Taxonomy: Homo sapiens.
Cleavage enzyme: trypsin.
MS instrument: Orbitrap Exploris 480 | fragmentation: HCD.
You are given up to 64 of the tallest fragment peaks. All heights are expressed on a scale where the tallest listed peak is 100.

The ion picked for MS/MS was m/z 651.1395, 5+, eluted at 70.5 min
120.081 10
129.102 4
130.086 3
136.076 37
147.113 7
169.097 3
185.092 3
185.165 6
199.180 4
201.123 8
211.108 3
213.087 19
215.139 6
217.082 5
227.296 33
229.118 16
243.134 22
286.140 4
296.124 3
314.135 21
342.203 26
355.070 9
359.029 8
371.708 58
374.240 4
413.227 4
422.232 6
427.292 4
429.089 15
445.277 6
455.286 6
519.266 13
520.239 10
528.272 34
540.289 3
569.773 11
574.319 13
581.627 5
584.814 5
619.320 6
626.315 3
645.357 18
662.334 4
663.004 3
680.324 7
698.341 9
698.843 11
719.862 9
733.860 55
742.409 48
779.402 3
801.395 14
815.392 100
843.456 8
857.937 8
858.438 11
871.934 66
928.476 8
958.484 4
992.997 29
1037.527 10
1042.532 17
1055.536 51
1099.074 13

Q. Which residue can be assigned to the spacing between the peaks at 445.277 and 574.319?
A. Peak-to-peak difference 129.042; matches glutamate (E), residue mass 129.043.

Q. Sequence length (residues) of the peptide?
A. A total of 30 residues.

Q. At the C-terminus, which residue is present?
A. K (lysine).

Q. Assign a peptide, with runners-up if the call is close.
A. DRHRDFPDVISGAYIIEVIPDTPAEAGGLK, confident

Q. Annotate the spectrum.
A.
ion	m/z
F immonium	120.08
y1-H2O	129.10
y1-NH3	130.09
Y immonium	136.08
y1	147.11
internal-PA	169.10
internal-PD-CO	185.09
internal-IS	201.12
internal-EV-H2O	211.11
internal-PD	213.09
internal-IE-CO	215.14
internal-DT	217.08
internal-EV	229.12
internal-IE	243.13
internal-PDT-H2O	296.12
internal-PDT	314.14
internal-IEV	342.20
y8^2+	371.71
y4	374.24
y9-H2O^2+	413.23
y9^2+	422.23
y5	445.28
internal-IIEV	455.29
y11-H2O^2+	519.27
b8^2+	520.24
y11^2+	528.27
b9^2+	569.77
y6	574.32
b15^3+	581.63
y12^2+	584.81
b16^3+	619.32
b10^2+	626.32
y7	645.36
b17^3+	662.33
b5	680.32
b12^2+	698.34
b12^2+ 13C	698.84
b13^2+	733.86
y8	742.41
b14^2+	815.39
y9	843.46
b15^2+	871.93
b16^2+	928.48
y10	958.48
b17^2+	993.00
y11-H2O	1037.53
b18^2+	1042.53
y11	1055.54
b19^2+	1099.07

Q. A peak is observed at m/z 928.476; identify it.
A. The peak at m/z 928.476 is assigned to b16^2+, which represents the first 16 residues (DRHRDFPDVISGAYII), charge 2+.